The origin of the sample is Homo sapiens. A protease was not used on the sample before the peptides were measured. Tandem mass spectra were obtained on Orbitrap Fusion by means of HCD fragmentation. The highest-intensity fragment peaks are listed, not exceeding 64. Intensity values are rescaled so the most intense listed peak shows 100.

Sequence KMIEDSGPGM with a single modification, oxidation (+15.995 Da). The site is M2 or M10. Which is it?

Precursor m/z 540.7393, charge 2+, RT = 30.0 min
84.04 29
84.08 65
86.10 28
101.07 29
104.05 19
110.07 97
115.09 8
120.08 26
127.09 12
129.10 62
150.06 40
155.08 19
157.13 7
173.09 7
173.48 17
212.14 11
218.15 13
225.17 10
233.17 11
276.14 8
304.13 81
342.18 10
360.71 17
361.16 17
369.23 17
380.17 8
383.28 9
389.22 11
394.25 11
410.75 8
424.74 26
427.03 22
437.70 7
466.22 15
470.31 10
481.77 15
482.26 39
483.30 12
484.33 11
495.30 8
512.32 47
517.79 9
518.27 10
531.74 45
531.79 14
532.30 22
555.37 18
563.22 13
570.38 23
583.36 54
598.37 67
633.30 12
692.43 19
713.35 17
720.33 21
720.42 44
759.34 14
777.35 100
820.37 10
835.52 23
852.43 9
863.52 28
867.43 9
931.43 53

It is M2, and not M10, that fits y3 at 304.13, b7 at 777.35 and b9 at 931.43. The answer is M2, corresponding to KM[Oxidation]IEDSGPGM.

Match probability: 99%
Fragment ions: 84.04 E-H2O immonium; 84.08 K-NH3 immonium; 86.10 L/I immonium; 104.05 M immonium; 150.06 y1; 212.14 b2-CH4SO; 276.14 b2; 304.13 y3; 361.16 y4; 380.17 b7-H2O^2+; 389.22 b3; 437.70 b8^2+; 466.22 b9^2+; 518.27 b4; 531.74 p-H2O^2+; 563.22 y6; 633.30 b5; 713.35 b7-CH4SO; 720.33 b6; 759.34 b7-H2O; 777.35 b7; 867.43 b9-CH4SO; 931.43 b9
Probable co-eluting peptide: RILEAHQNV [z=2] - 383.28 b3; 512.32 b4; 583.36 b5; 720.42 b6